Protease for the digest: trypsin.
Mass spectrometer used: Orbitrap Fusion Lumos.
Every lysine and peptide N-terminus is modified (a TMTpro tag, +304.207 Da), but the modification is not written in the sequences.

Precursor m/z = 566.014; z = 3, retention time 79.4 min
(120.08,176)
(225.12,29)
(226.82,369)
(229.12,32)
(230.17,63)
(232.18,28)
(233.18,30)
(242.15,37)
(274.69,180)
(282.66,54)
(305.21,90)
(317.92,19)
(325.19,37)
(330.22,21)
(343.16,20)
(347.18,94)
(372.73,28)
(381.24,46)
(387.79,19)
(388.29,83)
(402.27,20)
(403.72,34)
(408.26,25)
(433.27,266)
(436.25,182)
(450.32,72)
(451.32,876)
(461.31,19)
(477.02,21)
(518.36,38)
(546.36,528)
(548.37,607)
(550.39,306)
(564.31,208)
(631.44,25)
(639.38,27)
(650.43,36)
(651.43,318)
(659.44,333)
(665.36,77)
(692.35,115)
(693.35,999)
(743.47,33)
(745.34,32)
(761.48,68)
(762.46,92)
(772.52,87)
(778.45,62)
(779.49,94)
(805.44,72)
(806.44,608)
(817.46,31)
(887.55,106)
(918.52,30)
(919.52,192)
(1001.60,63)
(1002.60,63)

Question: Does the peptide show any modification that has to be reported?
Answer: No, there is none to report.

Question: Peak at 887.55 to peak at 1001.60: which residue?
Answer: The two peaks differ by 114.05; this matches asparagine (N), residue mass 114.04.

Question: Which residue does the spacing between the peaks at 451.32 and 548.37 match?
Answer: A gap of 97.05 fits proline (P), residue mass 97.05.

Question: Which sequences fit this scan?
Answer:
  QLIIDNFPK - 0.99

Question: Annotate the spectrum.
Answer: {"y1+": 451.32, "y2+": 548.37, "y2++": 274.69, "b1+": 433.27, "b2+": 546.36, "b3+": 659.44, "b4+": 772.52, "b5+": 887.55, "b6+": 1001.60, "a2+": 518.36, "a3+": 631.44, "int(IDN)": 343.16, "imm(F)": 120.08, "whole tag": 305.21, "b6+ isotope": 1002.60}
Likely co-fragmented peptide: MQEILQTVK, 3+, precursor 566.67. Ions: y2+ 550.39, b2+ 564.31, y3+ 651.43, b3+ 693.35, y4+ 779.49, b4+ 806.44, b5+ 919.52